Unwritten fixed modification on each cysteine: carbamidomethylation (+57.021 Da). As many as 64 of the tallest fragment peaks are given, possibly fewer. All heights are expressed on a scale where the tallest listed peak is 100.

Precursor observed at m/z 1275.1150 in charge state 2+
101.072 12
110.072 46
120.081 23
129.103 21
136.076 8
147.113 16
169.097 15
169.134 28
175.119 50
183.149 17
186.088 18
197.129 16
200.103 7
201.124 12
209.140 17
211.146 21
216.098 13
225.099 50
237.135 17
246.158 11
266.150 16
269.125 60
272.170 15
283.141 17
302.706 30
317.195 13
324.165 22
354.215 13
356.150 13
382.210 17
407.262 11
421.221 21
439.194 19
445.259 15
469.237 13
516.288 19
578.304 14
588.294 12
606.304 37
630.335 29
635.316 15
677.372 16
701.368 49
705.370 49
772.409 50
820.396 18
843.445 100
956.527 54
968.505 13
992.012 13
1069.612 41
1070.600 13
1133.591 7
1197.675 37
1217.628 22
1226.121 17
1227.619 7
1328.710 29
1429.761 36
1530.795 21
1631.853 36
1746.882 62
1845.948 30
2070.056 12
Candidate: ANT(+79.97)ISHVDTTTMQLIAAANAQAAR
Reliability: 65%
Competing matches: ANTIS(+79.97)HVDTTTMQLIAAANAQAAR (30%)
From protein: C2H2 transcription factor (NCU09496, Q7S009); Residues: 169-192; Protein's organism: Neurospora crassa; Neutral mass: 2548.215 Da
Peak labels, assuming the first: 101.072 immonium Q; 110.072 immonium H; 175.119 y1; 186.088 b2; 200.103 internal-AQ; 201.124 internal-IS; 209.140 internal-HV-CO; 225.099 internal-SH; 237.135 internal-HV; 246.158 y2; 269.125 b3-H3PO4; 317.195 y3; 324.165 internal-SHV; 382.210 b4-H3PO4; 439.194 internal-SHVD; 445.259 y4; 469.237 b5-H3PO4; 516.288 y5; 606.304 b6-H3PO4; 630.335 y6; 701.368 y7; 705.370 b7-H3PO4; 772.409 y8; 820.396 b8-H3PO4; 843.445 y9; 956.527 y10; 992.012 y19++; 1069.612 y11; 1133.591 y22-H3PO4++; 1197.675 y12; 1226.121 p-H3PO4++; 1328.710 y13; 1429.761 y14; 1530.795 y15; 1631.853 y16; 1746.882 y17; 1845.948 y18; 2070.056 y20

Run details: Taxon: Neurospora crassa. Proteins were cut into peptides with trypsin. Data acquired on Q Exactive.